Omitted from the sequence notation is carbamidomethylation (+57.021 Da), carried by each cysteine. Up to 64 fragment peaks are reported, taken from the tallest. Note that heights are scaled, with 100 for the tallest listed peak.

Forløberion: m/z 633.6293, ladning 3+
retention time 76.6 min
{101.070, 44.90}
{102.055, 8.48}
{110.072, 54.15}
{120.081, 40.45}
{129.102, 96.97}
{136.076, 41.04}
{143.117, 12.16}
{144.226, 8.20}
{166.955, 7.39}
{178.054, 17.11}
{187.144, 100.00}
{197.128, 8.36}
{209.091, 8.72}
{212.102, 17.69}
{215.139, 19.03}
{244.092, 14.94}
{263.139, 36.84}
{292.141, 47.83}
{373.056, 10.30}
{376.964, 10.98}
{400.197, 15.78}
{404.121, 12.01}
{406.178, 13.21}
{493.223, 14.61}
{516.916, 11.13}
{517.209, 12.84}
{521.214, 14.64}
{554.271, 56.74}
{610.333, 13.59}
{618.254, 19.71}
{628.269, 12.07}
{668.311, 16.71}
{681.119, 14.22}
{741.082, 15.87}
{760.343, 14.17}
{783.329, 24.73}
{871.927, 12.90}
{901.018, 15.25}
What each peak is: y2 +PF at 263.139; y3 +H at 400.197; y5 +PG at 554.271; y6 +N at 668.311; b2 +TL at 215.139; b5 +DQC at 618.254; b2-H2O at 197.128; a2 at 187.144; int NP at 212.102; int DQ at 244.092; int PGH at 292.141; int DQC at 404.121; int LDQC at 517.209; imm Q at 101.070; imm H at 110.072; imm F at 120.081
Best candidate: TLDQCIQTGVDNPGHPF (probable, 90%)
PTMs: only the fixed ones; Formula: C81H123N23O28S; Error: +1.7 ppm; Share of listed intensity explained: 57%; Bond coverage: 6 of 16; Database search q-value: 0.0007; Neutral mass: 1897.866 Da

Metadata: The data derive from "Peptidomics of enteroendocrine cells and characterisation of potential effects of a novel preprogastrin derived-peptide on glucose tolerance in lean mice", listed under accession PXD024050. The sample was sourced from Mus musculus. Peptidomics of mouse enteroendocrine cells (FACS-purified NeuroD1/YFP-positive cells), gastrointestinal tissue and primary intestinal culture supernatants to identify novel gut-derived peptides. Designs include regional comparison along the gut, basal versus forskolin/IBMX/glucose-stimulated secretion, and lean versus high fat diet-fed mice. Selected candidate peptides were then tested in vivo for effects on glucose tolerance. Note that the peptides were measured with no protease digestion. Mass spectrometer used: Q Exactive.